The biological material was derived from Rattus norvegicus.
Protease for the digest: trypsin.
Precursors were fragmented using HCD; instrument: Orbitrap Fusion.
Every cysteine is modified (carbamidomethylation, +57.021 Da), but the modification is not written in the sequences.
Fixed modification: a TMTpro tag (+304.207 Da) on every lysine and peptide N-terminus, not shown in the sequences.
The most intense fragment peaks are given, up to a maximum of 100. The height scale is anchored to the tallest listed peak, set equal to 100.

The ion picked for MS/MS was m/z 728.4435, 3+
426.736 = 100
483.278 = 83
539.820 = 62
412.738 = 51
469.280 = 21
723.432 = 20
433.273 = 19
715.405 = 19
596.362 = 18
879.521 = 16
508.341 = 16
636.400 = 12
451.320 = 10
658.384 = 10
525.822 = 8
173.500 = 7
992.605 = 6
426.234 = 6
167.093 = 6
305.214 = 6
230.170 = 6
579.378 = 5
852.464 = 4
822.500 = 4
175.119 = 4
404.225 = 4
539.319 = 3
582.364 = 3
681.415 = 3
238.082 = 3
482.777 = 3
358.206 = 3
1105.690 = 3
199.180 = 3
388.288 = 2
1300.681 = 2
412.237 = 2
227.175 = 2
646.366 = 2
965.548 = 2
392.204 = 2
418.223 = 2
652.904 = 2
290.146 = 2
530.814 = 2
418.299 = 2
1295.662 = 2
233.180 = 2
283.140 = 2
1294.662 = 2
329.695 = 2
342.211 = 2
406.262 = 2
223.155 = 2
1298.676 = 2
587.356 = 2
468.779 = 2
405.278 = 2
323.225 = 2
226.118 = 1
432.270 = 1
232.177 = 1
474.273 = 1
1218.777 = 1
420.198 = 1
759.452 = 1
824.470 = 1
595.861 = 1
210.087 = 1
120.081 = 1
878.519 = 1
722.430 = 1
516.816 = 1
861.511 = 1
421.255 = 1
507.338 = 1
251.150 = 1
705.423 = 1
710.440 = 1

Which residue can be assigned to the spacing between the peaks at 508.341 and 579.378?
A difference of 71.037 is observed; it matches alanine (A), residue mass 71.037.

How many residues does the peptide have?
It contains 16 residues.

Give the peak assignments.
int(LL-CO) 199.180, int(HL-CO) 223.155, int(PQ) 226.118, int(LL) 227.175, int(HL) 251.150, int(PQG) 283.140, cleaved tag 305.214, a1 405.278, b5-NH3++ 418.223, int(PQGH) 420.198, int(GHLL) 421.255, b5++ 426.736, b1 433.273, y1 451.320, b6-H2O++ 474.273, b6++ 483.278, y2 508.341, b7-H2O++ 530.814, b7++ 539.820, y3 579.378, b8-H2O++ 587.356, b8++ 596.362, y4 636.400, int(PQGHLL) 646.366, b9++ 652.904, b3 658.384, b10++ 681.415, y5-H2O 705.423, b4 715.405, y5 723.432, y6 822.500, a5 824.470, b5 852.464, y7-H2O 861.511, y7 879.521, b6 965.548, y8 992.605, y9 1105.690, y10 1218.777

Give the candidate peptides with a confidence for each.
QPQGHLLLIGVSGAGK
Reliability: high, 99%
Next best: none

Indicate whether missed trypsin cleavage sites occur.
Zero.

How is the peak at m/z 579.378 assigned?
The peak at m/z 579.378 is y3: the last 3 residues (AGK), charge 1+.

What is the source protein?
Cytoplasmic dynein 1 heavy chain 1 (Dync1h1, P38650), residues 2926 to 2941; it is shared, with other genes numbering 1.

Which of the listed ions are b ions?
b1, b3, b4, b5, b6, b7, b8, b9 and b10.